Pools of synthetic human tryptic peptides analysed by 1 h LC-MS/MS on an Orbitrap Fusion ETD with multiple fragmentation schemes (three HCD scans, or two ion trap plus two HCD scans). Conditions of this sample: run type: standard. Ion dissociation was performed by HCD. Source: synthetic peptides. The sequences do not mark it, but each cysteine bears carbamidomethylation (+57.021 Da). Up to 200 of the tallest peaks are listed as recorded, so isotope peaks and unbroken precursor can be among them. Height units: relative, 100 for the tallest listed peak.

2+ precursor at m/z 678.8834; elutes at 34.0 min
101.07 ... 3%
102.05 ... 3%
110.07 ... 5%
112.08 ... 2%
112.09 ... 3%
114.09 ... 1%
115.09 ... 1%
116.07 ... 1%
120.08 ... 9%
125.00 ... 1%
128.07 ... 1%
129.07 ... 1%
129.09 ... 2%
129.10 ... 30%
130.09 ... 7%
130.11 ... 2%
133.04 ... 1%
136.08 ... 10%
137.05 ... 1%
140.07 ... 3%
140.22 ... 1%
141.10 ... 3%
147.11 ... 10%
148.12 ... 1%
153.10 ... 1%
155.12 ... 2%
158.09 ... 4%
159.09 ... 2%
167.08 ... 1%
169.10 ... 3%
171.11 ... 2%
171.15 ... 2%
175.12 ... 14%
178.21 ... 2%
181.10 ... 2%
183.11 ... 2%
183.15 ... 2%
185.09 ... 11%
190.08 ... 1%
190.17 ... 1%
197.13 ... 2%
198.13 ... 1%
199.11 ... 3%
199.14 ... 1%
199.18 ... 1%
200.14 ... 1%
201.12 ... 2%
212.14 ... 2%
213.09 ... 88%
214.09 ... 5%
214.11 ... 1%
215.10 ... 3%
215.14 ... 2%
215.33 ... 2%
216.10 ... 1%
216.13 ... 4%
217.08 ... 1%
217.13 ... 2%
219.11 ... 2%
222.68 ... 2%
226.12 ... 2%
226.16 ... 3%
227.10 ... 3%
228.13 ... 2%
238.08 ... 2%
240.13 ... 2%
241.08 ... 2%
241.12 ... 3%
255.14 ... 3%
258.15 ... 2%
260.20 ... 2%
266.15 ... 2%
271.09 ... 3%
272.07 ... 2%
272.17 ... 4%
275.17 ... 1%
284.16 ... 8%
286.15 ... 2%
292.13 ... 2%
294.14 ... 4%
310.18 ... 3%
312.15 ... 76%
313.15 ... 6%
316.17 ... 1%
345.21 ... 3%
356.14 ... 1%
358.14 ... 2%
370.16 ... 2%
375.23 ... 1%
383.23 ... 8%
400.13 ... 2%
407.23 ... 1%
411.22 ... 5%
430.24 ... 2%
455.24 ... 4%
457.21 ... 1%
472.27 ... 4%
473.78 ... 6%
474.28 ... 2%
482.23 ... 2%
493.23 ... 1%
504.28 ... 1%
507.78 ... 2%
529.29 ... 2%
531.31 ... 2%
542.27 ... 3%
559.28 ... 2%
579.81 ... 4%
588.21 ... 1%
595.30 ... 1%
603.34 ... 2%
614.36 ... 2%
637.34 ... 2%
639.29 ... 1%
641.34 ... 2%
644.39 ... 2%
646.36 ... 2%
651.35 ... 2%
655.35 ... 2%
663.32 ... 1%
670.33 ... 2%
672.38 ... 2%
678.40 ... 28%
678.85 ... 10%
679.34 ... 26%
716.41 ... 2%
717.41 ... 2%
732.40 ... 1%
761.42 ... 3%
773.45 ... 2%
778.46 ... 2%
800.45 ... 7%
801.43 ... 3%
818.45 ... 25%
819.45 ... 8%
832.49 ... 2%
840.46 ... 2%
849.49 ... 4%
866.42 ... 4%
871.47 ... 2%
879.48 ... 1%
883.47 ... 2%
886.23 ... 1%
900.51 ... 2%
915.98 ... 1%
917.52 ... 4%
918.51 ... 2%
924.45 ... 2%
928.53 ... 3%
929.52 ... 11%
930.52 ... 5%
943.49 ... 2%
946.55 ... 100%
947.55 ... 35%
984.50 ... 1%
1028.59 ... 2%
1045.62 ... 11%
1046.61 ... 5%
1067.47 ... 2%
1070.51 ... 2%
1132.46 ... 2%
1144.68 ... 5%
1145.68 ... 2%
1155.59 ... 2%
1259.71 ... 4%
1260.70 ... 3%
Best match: PDVVPAFRSLQK (firm, 99%)
Mods: none | Chemical formula: C62H101N17O17 | Explained intensity: 60% | Observed mass: 1355.752 Da
Fragment assignments:
101.07: imm(Q)
112.09: imm(R-NH3)
120.08: imm(F)
129.10: y1-H2O
130.09: y1-NH3
130.11: y1-H2O M+1
141.10: int PA-CO
147.11: y1
148.12: y1 M+1
169.10: int PA
171.15: int VV-CO
183.11: int SL-H2O
185.09: a2
197.13: int VP
199.14: int VV
201.12: int SL
213.09: b2
214.09: b2 M+1
215.10: int DV
219.11: int AF
258.15: y2-NH3
275.17: y2
284.16: a3
294.14: b3-H2O
312.15: b3
313.15: b3 M+1
383.23: a4
411.22: b4
472.27: int PAFR
473.78: y8++
614.36: y5-NH3
672.38: int PAFRSL
761.42: y6-NH3
778.46: y6
849.49: y7
928.53: y8-H2O
929.52: y8-NH3
930.52: y8-NH3 M+1
946.55: y8
947.55: y8 M+1
1028.59: y9-NH3
1045.62: y9
1144.68: y10
1145.68: y10 M+1
1259.71: y11
1260.70: y11 M+1